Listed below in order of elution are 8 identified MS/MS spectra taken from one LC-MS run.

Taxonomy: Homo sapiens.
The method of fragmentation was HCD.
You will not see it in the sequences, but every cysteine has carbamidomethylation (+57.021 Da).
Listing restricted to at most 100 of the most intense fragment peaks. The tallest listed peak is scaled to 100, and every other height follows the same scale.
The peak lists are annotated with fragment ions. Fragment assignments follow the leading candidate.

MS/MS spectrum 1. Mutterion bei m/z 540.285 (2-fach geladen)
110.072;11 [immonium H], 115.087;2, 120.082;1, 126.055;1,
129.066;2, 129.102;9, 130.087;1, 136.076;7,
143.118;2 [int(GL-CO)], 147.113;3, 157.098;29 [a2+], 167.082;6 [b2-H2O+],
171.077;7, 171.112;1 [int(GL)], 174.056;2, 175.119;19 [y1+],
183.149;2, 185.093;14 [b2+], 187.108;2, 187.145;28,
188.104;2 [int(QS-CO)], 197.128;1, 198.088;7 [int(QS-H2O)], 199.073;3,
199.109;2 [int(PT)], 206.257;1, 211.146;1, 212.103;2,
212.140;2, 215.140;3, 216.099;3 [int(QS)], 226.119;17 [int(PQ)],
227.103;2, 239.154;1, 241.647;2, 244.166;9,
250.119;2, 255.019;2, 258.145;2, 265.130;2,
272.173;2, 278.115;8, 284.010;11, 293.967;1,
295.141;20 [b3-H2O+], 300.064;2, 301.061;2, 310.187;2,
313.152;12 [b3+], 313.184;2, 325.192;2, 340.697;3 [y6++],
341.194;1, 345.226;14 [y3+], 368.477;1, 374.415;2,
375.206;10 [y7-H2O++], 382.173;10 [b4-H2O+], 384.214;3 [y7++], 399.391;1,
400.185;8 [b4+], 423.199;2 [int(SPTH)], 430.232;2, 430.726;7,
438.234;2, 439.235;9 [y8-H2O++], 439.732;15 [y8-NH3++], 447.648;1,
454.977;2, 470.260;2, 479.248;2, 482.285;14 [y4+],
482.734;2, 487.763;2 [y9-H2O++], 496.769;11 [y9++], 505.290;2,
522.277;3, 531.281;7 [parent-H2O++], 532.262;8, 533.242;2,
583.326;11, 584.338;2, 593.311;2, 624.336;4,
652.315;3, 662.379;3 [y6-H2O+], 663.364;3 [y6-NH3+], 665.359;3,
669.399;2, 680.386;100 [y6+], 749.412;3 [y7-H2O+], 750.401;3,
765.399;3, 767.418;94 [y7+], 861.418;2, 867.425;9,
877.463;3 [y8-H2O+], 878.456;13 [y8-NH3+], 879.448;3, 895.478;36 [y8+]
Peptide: SPQSPTHGLR (0.99)

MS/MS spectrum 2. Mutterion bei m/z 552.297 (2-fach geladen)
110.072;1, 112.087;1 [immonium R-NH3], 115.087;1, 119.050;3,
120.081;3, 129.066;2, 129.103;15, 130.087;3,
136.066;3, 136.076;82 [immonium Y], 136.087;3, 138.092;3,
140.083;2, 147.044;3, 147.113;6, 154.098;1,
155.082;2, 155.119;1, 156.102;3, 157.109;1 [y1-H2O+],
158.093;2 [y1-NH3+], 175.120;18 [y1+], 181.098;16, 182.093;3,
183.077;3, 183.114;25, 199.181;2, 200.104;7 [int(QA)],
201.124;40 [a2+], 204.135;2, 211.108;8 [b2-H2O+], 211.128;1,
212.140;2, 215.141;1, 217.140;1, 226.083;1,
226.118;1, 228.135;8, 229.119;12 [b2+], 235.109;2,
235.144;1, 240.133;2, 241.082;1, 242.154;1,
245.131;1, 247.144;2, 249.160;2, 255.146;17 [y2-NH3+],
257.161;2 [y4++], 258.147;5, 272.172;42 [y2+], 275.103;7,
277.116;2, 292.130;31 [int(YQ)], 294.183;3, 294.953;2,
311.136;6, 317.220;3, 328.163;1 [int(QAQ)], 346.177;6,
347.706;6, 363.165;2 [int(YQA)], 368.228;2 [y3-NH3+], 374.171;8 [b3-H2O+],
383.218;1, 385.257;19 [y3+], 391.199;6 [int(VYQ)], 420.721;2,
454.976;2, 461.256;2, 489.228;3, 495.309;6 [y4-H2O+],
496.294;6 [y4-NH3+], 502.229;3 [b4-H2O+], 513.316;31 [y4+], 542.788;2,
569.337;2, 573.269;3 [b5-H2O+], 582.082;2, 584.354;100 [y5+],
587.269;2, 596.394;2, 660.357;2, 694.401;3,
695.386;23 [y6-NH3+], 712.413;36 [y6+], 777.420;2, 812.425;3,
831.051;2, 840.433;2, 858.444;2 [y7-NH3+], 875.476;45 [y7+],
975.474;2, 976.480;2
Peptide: EVYQAQLPR (0.99)

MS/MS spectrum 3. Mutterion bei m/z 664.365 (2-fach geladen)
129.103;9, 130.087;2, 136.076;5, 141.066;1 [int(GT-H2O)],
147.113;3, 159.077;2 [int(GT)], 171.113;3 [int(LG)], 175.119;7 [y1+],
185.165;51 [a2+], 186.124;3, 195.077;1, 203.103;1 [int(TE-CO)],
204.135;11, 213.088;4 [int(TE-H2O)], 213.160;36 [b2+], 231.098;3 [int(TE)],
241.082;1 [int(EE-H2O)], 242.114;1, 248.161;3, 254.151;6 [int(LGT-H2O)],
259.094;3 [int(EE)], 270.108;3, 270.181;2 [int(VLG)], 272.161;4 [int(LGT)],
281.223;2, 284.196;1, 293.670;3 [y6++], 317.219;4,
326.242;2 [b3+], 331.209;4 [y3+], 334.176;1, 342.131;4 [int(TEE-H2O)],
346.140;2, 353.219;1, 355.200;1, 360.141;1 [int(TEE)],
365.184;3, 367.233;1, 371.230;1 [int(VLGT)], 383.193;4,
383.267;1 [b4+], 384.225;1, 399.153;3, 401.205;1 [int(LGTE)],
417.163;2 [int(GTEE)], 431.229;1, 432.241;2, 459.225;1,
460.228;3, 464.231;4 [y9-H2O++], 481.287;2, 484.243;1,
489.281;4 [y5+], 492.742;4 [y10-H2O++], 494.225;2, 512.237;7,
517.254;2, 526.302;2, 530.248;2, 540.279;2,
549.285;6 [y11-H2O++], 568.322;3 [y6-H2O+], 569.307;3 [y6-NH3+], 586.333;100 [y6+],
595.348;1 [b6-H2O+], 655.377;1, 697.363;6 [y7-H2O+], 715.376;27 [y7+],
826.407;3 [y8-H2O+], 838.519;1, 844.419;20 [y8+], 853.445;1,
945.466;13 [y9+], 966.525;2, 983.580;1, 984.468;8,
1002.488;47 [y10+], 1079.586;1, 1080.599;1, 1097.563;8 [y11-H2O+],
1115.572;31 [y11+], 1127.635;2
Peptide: LVLGTEEPGTGVR (0.99)

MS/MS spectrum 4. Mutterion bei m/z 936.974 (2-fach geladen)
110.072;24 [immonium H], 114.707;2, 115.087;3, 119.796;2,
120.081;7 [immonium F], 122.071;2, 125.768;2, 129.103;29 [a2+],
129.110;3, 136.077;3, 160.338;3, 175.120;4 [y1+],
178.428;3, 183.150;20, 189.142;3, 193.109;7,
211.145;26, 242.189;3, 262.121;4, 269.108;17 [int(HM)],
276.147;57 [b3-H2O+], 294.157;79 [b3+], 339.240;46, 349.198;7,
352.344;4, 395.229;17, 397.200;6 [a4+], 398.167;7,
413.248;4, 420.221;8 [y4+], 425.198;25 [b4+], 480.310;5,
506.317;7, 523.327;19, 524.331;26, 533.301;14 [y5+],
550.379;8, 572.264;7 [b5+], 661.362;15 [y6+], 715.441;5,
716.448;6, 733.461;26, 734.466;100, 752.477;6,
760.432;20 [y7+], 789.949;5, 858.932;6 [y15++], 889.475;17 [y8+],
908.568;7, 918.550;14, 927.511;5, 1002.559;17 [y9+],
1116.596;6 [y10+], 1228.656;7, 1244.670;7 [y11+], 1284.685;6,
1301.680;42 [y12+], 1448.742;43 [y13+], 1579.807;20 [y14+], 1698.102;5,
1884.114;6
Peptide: GVHMFGQNLEVQLSSAR (0.99)

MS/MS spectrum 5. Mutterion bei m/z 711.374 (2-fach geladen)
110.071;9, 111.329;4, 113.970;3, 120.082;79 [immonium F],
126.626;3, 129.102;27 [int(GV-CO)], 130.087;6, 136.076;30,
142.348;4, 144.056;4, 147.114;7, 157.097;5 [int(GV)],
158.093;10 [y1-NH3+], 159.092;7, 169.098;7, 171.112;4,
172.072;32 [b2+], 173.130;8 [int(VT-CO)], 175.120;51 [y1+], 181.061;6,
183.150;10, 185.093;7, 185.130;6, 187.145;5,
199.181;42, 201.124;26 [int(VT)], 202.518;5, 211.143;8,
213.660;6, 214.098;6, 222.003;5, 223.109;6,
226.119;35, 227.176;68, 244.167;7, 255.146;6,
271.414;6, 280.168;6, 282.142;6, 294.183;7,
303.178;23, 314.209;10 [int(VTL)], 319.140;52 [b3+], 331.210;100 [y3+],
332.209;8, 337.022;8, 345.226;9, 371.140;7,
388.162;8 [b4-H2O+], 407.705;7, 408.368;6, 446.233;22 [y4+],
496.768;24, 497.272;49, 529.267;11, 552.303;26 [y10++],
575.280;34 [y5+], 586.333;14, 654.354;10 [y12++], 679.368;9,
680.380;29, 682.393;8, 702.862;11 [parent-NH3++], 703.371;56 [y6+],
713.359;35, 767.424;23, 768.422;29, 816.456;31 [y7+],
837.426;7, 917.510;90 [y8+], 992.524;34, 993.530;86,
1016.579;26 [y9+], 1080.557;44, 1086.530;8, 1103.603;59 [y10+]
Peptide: NGFSVTLKEDGVR (0.99)

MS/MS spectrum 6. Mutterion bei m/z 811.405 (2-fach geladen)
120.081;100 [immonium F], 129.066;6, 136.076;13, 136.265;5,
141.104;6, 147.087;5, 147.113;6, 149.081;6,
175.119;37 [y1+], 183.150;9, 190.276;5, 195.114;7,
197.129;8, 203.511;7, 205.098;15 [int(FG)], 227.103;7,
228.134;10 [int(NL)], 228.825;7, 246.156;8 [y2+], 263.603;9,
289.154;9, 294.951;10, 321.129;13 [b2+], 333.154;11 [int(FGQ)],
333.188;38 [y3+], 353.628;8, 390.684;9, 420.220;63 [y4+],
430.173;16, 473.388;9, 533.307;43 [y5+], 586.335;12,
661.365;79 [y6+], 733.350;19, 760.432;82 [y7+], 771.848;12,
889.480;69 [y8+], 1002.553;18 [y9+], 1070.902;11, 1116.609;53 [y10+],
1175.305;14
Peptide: [Acetyl]-MFGQNLEVQLSSAR (0.99)

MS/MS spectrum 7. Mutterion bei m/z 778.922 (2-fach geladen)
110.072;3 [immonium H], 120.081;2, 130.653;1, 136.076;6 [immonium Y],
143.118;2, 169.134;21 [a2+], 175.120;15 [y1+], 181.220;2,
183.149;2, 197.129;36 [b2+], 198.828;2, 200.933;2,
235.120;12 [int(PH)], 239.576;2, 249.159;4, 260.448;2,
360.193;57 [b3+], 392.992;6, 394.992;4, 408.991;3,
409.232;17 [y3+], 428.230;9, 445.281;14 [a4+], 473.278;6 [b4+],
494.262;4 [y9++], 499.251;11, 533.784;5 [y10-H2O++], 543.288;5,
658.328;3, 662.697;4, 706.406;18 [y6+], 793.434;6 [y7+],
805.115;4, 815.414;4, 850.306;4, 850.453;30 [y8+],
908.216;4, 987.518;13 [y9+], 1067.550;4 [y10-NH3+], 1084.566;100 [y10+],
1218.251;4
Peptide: PVYLPHGSPTVPHR (0.99)

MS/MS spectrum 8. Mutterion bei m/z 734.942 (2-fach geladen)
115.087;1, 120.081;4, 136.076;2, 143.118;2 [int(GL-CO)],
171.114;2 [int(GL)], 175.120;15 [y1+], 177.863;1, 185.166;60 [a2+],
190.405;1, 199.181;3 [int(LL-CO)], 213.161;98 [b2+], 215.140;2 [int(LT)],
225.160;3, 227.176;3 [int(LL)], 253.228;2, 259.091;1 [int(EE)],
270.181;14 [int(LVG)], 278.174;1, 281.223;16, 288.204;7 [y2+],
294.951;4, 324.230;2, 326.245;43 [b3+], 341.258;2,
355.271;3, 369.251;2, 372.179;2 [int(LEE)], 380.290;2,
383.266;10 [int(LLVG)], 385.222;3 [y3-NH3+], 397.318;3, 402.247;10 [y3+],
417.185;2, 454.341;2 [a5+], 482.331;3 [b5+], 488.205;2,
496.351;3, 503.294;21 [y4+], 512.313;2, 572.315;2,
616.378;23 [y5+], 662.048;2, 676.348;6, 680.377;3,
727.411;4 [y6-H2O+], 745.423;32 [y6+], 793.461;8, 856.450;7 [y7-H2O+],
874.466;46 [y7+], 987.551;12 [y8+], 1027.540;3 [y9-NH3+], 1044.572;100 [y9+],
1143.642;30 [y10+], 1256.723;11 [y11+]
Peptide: VLLVGLEELTNIR (0.99)